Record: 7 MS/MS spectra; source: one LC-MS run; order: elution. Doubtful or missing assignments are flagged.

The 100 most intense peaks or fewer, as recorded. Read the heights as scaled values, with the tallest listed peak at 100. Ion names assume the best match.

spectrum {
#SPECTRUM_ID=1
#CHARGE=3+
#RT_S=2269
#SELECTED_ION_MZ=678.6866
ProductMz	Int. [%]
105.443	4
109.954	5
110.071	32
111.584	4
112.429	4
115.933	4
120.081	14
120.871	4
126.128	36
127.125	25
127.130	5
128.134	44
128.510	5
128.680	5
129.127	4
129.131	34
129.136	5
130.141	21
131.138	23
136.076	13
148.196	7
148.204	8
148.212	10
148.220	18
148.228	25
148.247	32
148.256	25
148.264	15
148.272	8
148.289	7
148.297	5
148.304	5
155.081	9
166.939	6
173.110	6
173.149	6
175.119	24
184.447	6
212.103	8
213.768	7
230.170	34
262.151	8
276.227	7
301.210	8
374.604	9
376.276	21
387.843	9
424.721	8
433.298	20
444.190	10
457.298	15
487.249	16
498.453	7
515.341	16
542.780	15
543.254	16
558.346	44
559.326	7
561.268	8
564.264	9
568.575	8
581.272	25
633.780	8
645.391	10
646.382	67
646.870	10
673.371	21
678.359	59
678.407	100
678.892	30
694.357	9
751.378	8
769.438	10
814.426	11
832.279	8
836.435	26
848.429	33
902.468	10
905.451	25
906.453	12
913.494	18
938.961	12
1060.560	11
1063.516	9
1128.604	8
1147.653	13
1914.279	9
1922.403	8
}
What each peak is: 175.119 (y1 +R); 262.151 (y2 +S); 581.272 (y5 +STM); 694.357 (y6 +I); 751.378 (y7 +G); 848.429 (y8 +P); 424.721 (y8++); 905.451 (y9 +G); 1063.516 (y11 +GT); 301.210 (b1 +[+229.1629]-A); 457.298 (b3 +VG); 558.346 (b4 +T); 769.438 (b7 +PGG); 913.494 (b9 +SG); 212.103 (int PGG); 230.170 (whole tag); 126.128 (tag reporter); 127.125 (tag reporter); 127.130 (tag reporter); 128.134 (tag reporter); 129.127 (tag reporter); 129.131 (tag reporter); 129.136 (tag reporter); 130.141 (tag reporter); 131.138 (tag reporter); 906.453 (y9 iso1)
Call: [+229.1629]-AVGTPGGSGGGTGPGISTMSR picked at isotope +1 - 0.90
Molecular formula: C80[13C]4H142N25[15N]O30S
Intensity explained: 36%
Backbone bonds with an ion: 13 of 20
Protein's organism: Felis catus
Precursor neutral mass: 2033.038 Da (M+1 peak)

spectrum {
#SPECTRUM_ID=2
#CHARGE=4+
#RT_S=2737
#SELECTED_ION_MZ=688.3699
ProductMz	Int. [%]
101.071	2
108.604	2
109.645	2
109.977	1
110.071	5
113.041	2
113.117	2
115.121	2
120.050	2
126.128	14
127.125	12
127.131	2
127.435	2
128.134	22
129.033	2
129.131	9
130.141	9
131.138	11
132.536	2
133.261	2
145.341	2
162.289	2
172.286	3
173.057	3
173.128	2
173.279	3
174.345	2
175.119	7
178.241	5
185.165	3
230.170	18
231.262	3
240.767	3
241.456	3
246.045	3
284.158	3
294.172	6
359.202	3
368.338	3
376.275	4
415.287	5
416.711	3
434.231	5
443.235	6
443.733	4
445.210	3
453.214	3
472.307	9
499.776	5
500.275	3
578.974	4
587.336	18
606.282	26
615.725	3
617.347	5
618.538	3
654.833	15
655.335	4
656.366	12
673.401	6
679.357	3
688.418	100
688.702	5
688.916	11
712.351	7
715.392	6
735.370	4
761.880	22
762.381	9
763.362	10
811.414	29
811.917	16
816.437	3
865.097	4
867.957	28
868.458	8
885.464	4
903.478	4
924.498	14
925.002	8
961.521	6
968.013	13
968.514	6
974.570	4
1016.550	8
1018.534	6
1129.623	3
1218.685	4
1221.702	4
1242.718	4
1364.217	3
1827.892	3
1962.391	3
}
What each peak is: 175.119 (y1 +R); 606.282 (y4 +HMY); 654.833 (y8++); 712.351 (y9++ +D); 761.880 (y10++ +V); 811.414 (y11++ +V); 867.957 (y12++ +L); 578.974 (y12+++); 924.498 (y13++ +L); 968.013 (y14++ +S); 1018.534 (y15++ +T); 679.357 (y15+++); 415.287 (b2 +K[+229.1629]G); 472.307 (b3 +G); 587.336 (b4 +D); 294.172 (b4++); 715.392 (b5 +Q); 816.437 (b6 +T); 903.478 (b7 +S); 1016.550 (b8 +L); 885.464 (b7-H2O); 443.235 (b7-H2O++); 499.776 (b8-H2O++); 173.057 (int GD); 101.071 (immonium Q); 110.071 (immonium H); 230.170 (whole tag); 126.128 (tag reporter); 127.125 (tag reporter); 127.131 (tag reporter); 128.134 (tag reporter); 129.131 (tag reporter); 130.141 (tag reporter); 131.138 (tag reporter); 443.733 (b7-H2O++ iso1); 500.275 (b8-H2O++ iso1); 655.335 (y8++ iso1); 762.381 (y10++ iso1); 811.917 (y11++ iso1); 868.458 (y12++ iso1); 925.002 (y13++ iso1); 968.514 (y14++ iso1)
Call: K[+229.1629]GGDQTSLLVVDK[+229.1629]ETDHMYR - 0.99
Molecular formula: C113[13C]8H198N30[15N]2O38S
Intensity explained: 60%
Backbone bonds with an ion: 13 of 19
Protein's organism: Felis catus
Precursor neutral mass: 2749.450 Da

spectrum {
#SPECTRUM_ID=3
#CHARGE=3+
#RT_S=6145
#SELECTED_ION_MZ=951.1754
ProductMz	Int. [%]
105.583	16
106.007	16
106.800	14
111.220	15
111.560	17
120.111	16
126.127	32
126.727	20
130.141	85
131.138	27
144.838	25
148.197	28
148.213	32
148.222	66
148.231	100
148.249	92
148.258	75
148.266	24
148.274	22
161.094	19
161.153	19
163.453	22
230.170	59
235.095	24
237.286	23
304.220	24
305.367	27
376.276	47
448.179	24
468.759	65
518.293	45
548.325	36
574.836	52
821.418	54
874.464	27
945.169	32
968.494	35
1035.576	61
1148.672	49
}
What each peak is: 376.276 (y1 +K[+229.1629]); 548.325 (y3 +GD); 821.418 (y6 +GTN[+0.9840]); 968.494 (y7 +F); 468.759 (b6++); 1035.576 (b7 +V); 518.293 (b7++); 1148.672 (b8 +L); 574.836 (b8++); 945.169 (prec-H2O+++); 230.170 (whole tag); 126.127 (tag reporter); 130.141 (tag reporter); 131.138 (tag reporter)
Call: [+229.1629]-AQHLEQVLLQQQTHFGTN[+0.9840]GDK[+229.1629] - 0.50 or another sequence or form - 0.50
Precursor neutral mass: 2850.504 Da

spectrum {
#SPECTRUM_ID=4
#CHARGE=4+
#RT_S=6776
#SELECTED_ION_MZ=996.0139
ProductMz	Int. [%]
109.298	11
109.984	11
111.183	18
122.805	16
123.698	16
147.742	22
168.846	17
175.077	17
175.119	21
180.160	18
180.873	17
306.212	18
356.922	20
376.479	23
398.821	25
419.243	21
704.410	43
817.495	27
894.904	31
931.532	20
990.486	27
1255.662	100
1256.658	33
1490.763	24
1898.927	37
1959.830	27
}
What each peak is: 175.119 (y1 +R); 1255.662 (y11); 419.243 (b3 +RVY); 704.410 (b6 +ATI); 817.495 (b7 +L); 931.532 (b8 +N); 1490.763 (b14); 1256.658 (y11 iso1)
Call: RVYATILNAGTNTDGC[+57.0215]K[+229.1629]EQGVTFPSGEVQEQLIR - 0.60 or another sequence or form - 0.40
Precursor neutral mass: 3980.026 Da

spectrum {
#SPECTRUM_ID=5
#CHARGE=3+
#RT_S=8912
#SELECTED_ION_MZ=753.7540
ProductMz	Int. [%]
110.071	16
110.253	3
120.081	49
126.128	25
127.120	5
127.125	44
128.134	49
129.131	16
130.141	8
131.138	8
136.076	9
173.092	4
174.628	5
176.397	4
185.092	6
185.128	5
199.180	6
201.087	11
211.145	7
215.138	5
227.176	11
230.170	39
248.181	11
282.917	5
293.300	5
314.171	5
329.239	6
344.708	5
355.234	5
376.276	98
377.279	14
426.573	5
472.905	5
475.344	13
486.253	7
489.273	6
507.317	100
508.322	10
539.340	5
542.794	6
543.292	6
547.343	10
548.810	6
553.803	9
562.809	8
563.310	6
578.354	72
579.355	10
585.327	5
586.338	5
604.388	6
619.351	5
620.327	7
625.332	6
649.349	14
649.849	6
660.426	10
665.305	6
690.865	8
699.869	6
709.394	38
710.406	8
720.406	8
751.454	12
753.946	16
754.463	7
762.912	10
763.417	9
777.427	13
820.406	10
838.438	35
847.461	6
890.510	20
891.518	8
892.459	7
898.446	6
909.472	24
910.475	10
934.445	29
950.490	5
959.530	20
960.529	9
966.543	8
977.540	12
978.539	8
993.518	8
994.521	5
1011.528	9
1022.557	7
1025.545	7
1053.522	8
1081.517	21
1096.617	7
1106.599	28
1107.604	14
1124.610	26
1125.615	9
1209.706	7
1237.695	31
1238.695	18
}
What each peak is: 376.276 (y1 +K[+229.1629]); 507.317 (y2 +M); 578.354 (y3 +A); 709.394 (y4 +M); 838.438 (y5 +E); 909.472 (y6 +A); 1022.557 (y7 +L); 227.176 (b2 +LL); 720.406 (b6); 777.427 (b7 +G); 890.510 (b8 +I); 977.540 (b9 +S); 489.273 (b9++); 1124.610 (b10 +F); 562.809 (b10++); 1237.695 (b11 +L); 619.351 (b11++); 959.530 (b9-H2O); 1106.599 (b10-H2O); 553.803 (b10-H2O++); 199.180 (a2); 1096.617 (a10); 1209.706 (a11); 173.092 (int AE-CO); 185.128 (int LA); 201.087 (int AE); 314.171 (int LAE); 110.071 (immonium H); 120.081 (immonium F); 230.170 (whole tag); 126.128 (tag reporter); 127.120 (tag reporter); 127.125 (tag reporter); 128.134 (tag reporter); 129.131 (tag reporter); 130.141 (tag reporter); 131.138 (tag reporter); 377.279 (y1 iso1); 508.322 (y2 iso1); 563.310 (b10++ iso1); 579.355 (y3 iso1); 891.518 (b8 iso1); 910.475 (y6 iso1); 960.529 (b9-H2O iso1); 978.539 (b9 iso1); 1107.604 (b10-H2O iso1); 1125.615 (b10 iso1); 1238.695 (b11 iso1)
Call: LLVEHQGISFLLAEMAMK[+229.1629] - 0.99
Molecular formula: C100[13C]4H172N23[15N]O27S2
Intensity explained: 71%
Backbone bonds with an ion: 13 of 17
Protein's organism: Felis catus
Precursor neutral mass: 2258.240 Da

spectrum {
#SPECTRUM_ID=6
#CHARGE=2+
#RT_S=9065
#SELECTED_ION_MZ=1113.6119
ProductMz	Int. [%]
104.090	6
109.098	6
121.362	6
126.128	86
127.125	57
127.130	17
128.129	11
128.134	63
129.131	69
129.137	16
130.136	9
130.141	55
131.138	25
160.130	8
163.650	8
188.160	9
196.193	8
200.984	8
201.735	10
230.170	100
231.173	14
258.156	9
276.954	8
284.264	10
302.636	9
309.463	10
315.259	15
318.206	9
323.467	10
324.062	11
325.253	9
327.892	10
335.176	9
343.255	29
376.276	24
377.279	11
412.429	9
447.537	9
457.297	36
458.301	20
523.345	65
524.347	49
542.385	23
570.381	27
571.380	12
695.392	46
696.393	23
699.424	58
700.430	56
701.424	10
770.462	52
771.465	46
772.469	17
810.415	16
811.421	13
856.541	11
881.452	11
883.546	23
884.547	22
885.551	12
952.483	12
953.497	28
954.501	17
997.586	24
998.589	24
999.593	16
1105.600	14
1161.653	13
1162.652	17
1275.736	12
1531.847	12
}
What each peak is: 376.276 (y1 +K[+229.1629]); 523.345 (y2 +F); 695.392 (y4 +GD); 810.415 (y5 +D); 881.452 (y6 +A); 343.255 (b1 +[+229.1629]-L); 457.297 (b2 +N); 570.381 (b3 +L); 699.424 (b4 +E); 770.462 (b5 +A); 883.546 (b6 +I); 997.586 (b7 +N); 315.259 (a1); 542.385 (a3); 230.170 (whole tag); 126.128 (tag reporter); 127.125 (tag reporter); 127.130 (tag reporter); 128.129 (tag reporter); 128.134 (tag reporter); 129.131 (tag reporter); 129.137 (tag reporter); 130.136 (tag reporter); 130.141 (tag reporter); 131.138 (tag reporter); 231.173 (whole tag iso1); 377.279 (y1 iso1); 458.301 (b2 iso1); 524.347 (y2 iso1); 571.380 (b3 iso1); 696.393 (y4 iso1); 700.430 (b4 iso1); 771.465 (b5 iso1); 772.469 (b5 iso2); 811.421 (y5 iso1); 884.547 (b6 iso1); 885.551 (b6 iso2); 998.589 (b7 iso1); 999.593 (b7 iso2)
Call: [+229.1629]-LNLEAINYLAADGDFK[+229.1629] picked at isotope +1 - 0.98
Molecular formula: C96[13C]8H163N21[15N]2O30
Intensity explained: 79%
Backbone bonds with an ion: 12 of 15
Protein's organism: Felis catus
Precursor neutral mass: 2225.209 Da (M+1 peak)

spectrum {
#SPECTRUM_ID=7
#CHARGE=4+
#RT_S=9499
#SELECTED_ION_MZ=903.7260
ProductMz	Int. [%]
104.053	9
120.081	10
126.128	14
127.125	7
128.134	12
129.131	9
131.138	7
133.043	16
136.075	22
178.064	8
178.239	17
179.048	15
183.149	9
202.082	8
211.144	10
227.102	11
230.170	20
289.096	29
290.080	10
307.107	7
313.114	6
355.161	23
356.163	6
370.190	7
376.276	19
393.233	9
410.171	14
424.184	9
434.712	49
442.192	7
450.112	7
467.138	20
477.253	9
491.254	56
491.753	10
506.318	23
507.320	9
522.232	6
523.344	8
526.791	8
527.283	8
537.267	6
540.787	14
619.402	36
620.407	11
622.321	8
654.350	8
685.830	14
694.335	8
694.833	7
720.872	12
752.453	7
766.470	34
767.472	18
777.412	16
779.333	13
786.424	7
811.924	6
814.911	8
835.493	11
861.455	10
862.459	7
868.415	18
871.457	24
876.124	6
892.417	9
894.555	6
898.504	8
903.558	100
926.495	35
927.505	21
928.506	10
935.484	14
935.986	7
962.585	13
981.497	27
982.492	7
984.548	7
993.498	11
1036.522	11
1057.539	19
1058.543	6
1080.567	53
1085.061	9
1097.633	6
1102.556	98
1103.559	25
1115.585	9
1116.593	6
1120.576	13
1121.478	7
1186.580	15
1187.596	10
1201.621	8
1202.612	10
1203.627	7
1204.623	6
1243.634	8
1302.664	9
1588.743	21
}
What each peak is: 376.276 (y1 +K[+229.1629]); 523.344 (y2 +F); 752.453 (y4 +TQ); 962.585 (y6 +PI); 814.911 (y12++); 720.872 (b11++); 777.412 (b12++ +L); 871.457 (b14++ +ST); 935.484 (b15++ +Q); 1085.061 (b18++ +LAD); 1120.576 (b19++ +A); 506.318 (y2-NH3); 811.924 (b13-H2O++); 104.053 (immonium M); 120.081 (immonium F); 133.043 (immonium C(cam)); 230.170 (whole tag); 126.128 (tag reporter); 127.125 (tag reporter); 128.134 (tag reporter); 129.131 (tag reporter); 131.138 (tag reporter); 507.320 (y2-NH3 iso1); 935.986 (b15++ iso1)
Call: [+229.1629]-VIDELSSC[+57.0215]HAVLSTQLADAMMFPITQFK[+229.1629] picked at isotope +1 - 0.85 or another sequence or form - 0.15
Molecular formula: C155[13C]8H262N36[15N]2O47S3
Intensity explained: 19%
Backbone bonds with an ion: 11 of 27
Protein's organism: Felis catus
Precursor neutral mass: 3610.875 Da (M+1 peak)

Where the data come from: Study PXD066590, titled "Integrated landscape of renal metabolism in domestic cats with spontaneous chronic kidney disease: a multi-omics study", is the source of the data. The analysed material came from Felis catus. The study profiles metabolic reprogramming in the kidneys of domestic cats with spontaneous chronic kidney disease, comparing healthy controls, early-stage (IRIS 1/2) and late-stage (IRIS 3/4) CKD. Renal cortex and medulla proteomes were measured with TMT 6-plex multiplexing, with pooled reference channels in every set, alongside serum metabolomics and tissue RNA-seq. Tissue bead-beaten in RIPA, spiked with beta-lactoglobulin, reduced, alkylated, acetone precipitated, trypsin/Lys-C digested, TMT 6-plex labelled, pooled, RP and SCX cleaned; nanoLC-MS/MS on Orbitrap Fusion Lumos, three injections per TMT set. Experimental condition: material: kidney medulla. Digestion was done with trypsin. What were the spectra measured on? Orbitrap Fusion Lumos.